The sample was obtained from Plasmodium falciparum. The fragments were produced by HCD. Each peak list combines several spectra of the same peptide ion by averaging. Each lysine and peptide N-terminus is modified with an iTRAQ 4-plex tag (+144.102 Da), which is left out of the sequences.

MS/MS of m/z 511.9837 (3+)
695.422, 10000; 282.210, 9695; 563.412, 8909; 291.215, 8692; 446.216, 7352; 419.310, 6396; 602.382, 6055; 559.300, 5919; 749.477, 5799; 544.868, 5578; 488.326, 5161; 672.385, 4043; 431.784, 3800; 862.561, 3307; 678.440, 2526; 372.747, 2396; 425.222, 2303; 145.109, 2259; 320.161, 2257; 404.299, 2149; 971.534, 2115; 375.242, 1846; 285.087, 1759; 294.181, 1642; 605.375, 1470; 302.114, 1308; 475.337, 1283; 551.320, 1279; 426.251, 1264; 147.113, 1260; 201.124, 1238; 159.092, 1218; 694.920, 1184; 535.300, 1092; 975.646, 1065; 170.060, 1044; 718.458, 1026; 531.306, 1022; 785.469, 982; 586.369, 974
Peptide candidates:
* WDILIADKK, high
Calculated monoisotopic mass: 1532.9292 Da; Cleavages seen: 8 of 8; Order taken from the database: none
Annotation:
695.422, 10000 "unassigned"; 282.210, 9695 "y2^2"; 563.412, 8909 "y2"; 291.215, 8692 "y1"; 446.216, 7352 "b2"; 419.310, 6396 "unassigned"; 602.382, 6055 "y8^2"; 559.300, 5919 "b3"; 749.477, 5799 "y4"; 544.868, 5578 "y7^2"; 488.326, 5161 "y6^2"; 672.385, 4043 "b4"; 431.784, 3800 "y5^2"; 862.561, 3307 "y5"; 678.440, 2526 "y3"; 372.747, 2396 "unassigned"; 425.222, 2303 "unassigned"; 145.109, 2259 "intact tag"; 320.161, 2257 "unassigned"; 404.299, 2149 "unassigned"; 971.534, 2115 "b7"; 375.242, 1846 "y4^2"; 285.087, 1759 "unassigned"; 294.181, 1642 "unassigned"; 605.375, 1470 "unassigned"; 302.114, 1308 "unassigned"; 475.337, 1283 "unassigned"; 551.320, 1279 "unassigned"; 426.251, 1264 "unassigned"; 147.113, 1260 "unassigned"; 201.124, 1238 "unassigned"; 159.092, 1218 "imm W"; 694.920, 1184 "unassigned"; 535.300, 1092 "unassigned"; 975.646, 1065 "y6"; 170.060, 1044 "unassigned"; 718.458, 1026 "unassigned"; 531.306, 1022 "a3"; 785.469, 982 "b5"; 586.369, 974 "unassigned"